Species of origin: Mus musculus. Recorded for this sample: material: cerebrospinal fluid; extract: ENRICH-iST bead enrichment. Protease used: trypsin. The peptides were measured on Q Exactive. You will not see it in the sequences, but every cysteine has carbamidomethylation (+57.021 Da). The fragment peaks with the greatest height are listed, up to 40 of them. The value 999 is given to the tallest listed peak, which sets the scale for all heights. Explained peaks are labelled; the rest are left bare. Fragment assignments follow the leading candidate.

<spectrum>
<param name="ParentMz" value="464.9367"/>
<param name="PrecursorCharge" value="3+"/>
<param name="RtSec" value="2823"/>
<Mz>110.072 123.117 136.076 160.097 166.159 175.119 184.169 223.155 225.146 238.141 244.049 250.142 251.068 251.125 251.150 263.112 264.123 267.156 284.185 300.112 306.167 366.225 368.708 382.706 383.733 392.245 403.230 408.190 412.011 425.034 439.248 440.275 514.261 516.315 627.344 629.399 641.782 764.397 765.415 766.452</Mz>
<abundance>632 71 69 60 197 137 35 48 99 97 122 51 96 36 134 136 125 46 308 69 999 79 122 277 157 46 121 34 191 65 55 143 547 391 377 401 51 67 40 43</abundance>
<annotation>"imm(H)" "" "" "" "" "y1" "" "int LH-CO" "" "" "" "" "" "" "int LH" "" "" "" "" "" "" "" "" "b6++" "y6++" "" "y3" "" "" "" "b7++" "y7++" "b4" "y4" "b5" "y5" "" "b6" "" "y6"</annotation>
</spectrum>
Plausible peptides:
1. RIEDLHLLVER, 99%
Modified residues: none; Intensity explained: 52%; Cleavages seen: 6 of 10; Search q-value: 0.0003; Organism: Mus musculus; Precursor neutral mass: 1391.788 Da